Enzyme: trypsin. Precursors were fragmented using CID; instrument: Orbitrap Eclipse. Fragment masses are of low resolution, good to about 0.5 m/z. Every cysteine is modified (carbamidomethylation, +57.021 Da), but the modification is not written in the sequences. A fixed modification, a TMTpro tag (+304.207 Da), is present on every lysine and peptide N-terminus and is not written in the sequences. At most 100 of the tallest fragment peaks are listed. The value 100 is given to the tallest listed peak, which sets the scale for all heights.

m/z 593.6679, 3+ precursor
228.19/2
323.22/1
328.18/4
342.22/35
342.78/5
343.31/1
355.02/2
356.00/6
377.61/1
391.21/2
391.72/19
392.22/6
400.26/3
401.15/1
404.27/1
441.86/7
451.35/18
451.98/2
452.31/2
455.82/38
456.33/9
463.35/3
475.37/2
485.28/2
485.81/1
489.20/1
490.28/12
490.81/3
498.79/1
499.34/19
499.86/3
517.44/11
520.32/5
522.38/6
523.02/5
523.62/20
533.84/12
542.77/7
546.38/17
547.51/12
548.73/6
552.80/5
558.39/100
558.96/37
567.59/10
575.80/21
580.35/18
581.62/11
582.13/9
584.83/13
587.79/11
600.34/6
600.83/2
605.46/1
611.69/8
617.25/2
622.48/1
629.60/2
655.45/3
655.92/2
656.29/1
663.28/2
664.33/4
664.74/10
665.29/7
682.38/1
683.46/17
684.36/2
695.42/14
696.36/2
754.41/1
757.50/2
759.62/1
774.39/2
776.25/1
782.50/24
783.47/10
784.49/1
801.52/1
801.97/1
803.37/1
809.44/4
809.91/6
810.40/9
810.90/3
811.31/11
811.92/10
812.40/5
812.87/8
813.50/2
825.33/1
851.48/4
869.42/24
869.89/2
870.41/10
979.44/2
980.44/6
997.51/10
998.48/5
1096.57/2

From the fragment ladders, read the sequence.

The precursor's neutral mass is 1777.982 Da, given m/z 593.6679 and charge 3+.

y ions: C-terminus first, starting mass water plus a proton (19.018):
y1 451.35: +432.33 = K(+304.21)
y2 580.35: +129.00 = E
y3 695.42: +115.07 = D
y5 869.42: +174.00 = a mass that would fit S + S
From the final y ion to the full peptide (MH+): 909.57 = a gap that this step does not resolve

The b-ion series, read from the N-terminus, with a start of 1.007 (one proton):
b2 475.37: +474.36 = a gap that may be A + V, or G + L/I, after taking off the terminal +304.21 (this step gives no order)
b3 546.38: +71.01 = A
b4 683.46: +137.08 = H

Between the cleavages of b 683.46 and y 869.42, by the precursor mass: 227.12 = a gap that may be A + R, or L/I + N, or Q + V (this step gives no order)

From these steps alone: {474.36}AH{227.12}{174.00}DEK.

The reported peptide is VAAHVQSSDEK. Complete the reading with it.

- [TMTpro]-VA: calculated 474.313, observed 474.36
- VQ: calculated 227.127, observed 227.12
- SS: calculated 174.064, observed 174.00
Total: 1777.982 Da calculated, 1777.982 Da from the precursor.

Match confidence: 0.99
Peak identities:
455.82	b6++
342.22	b4++
869.42	y5+
782.50	b5+ or y4+
499.34	b7++ or y6++
391.72	b5++ or y4++
451.35	y1+
580.35	y2+
683.46	b4+
546.38	b3+
695.42	y3+
490.28	b7-H2O++ or y6-H2O++
533.84	b8-H2O++
587.79	parent-H2O+++
664.74	b10++
997.51	y6+ or b7+
542.77	b8++
600.34	b9++
851.48	y5-H2O+
655.45	a4+
475.37	b2+
696.36	y3+ iso1
684.36	b4+ iso1